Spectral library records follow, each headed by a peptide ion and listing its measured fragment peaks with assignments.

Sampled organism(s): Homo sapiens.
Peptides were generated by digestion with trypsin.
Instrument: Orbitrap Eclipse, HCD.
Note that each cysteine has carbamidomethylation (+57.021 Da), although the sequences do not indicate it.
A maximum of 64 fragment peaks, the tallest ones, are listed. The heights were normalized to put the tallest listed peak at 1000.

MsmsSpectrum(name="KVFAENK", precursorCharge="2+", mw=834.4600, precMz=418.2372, mzs=[120.080, 129.102, 130.085, 147.112, 155.118, 158.099, 167.082, 173.092, 175.118, 181.099, 181.556, 183.149, 191.118, 200.177, 201.086, 203.078, 203.121, 205.120, 209.093, 211.106, 211.147, 212.103, 219.113, 226.119, 228.134, 230.117, 231.117, 240.097, 240.142, 241.085, 244.131, 247.145, 258.145, 261.157, 276.156, 288.657, 304.202, 311.139, 312.123, 329.153, 337.153, 347.194, 348.168, 357.173, 372.190, 373.188, 385.261, 390.201, 391.187, 409.726, 440.189, 441.174, 458.216, 461.237, 462.220, 476.238, 568.268, 576.303, 586.291, 587.277, 604.300, 608.311, 703.372, 707.381], intensities=[77, 996, 185, 352, 36, 492, 41, 53, 103, 27, 62, 130, 53, 32, 119, 46, 1000, 43, 45, 33, 45, 68, 87, 107, 68, 29, 95, 63, 40, 54, 70, 60, 117, 200, 87, 27, 27, 56, 73, 80, 52, 203, 54, 49, 75, 43, 33, 46, 28, 70, 76, 32, 136, 103, 37, 153, 28, 37, 194, 363, 299, 300, 330, 186], ion=["F immonium", "y1-H2O", "y1-NH3", "y1", "", "", "", "", "", "", "", "", "", "a2", "", "", "", "", "", "", "b2-NH3", "", "", "", "", "", "y4++", "", "", "", "y2-NH3", "", "", "y2", "", "", "", "", "", "", "", "", "", "", "y3-H2O", "", "", "y3", "", "precursor-NH3++", "", "", "", "y4", "", "", "", "", "", "", "", "y5", "", "y6"])
Estimated probability: 0.99